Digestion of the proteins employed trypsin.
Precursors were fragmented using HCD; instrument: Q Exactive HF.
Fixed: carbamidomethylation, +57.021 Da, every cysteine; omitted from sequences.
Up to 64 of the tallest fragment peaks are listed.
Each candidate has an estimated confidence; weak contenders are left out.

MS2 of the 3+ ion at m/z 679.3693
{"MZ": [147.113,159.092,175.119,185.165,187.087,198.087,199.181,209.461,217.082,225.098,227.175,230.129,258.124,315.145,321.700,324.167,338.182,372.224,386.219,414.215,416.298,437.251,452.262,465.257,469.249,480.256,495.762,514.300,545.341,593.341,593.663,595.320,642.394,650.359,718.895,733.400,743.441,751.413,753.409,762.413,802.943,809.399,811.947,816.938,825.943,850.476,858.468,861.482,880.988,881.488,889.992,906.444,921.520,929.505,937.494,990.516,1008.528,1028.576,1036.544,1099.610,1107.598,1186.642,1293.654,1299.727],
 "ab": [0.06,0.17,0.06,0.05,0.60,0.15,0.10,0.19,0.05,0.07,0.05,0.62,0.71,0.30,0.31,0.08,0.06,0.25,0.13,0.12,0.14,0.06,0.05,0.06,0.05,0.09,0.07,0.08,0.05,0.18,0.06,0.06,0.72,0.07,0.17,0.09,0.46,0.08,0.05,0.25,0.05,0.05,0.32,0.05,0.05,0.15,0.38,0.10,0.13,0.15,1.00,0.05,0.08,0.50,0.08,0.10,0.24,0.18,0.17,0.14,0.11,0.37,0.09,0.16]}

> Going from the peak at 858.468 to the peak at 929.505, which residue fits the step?
The spacing comes out at 71.037. That corresponds to alanine (A), residue mass 71.037.

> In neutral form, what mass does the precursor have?
2035.086 Da; that is (m/z − 1.00728) times 3.

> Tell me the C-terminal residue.
K (lysine).

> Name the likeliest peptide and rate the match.
AWGVVSHLSAVADTPELRK (confidence 99%)

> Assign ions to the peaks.
* 889.99 = y17(2+)
* 642.39 = y5
* 258.12 = b2
* 230.13 = a2
* 929.51 = y8
* 743.44 = y6
* 858.47 = y7
* 1186.64 = y11
* 811.95 = y15(2+)
* 321.70 = y5(2+)
* 315.15 = b3
* 762.41 = y14(2+)
* 372.22 = y6(2+)
* 1008.53 = b10
* 1028.58 = y9
* 159.09 = imm. W
* 718.90 = y13(2+)
* 1299.73 = y12
* 881.49 = y17-18(2+) isotope
* 416.30 = y3
* 1099.61 = y10
* 386.22 = a4
* 880.99 = y17-18(2+)
* 414.22 = b4
* 1107.60 = b11
* 990.52 = b10-18
* 861.48 = y16(2+)
* 1293.65 = b13
* 324.17 = internal-VSH
* 937.49 = b9
* 225.10 = internal-SH
* 495.76 = b10-18(2+)
* 465.26 = y8(2+)
* 593.66 = y17(3+)
* 147.11 = y1
* 338.18 = internal-SHL
* 437.25 = internal-VSHL
* 802.94 = y15-18(2+)
* 545.34 = y4
* 469.25 = b9(2+)
* 753.41 = y14-18(2+)
* 217.08 = internal-DT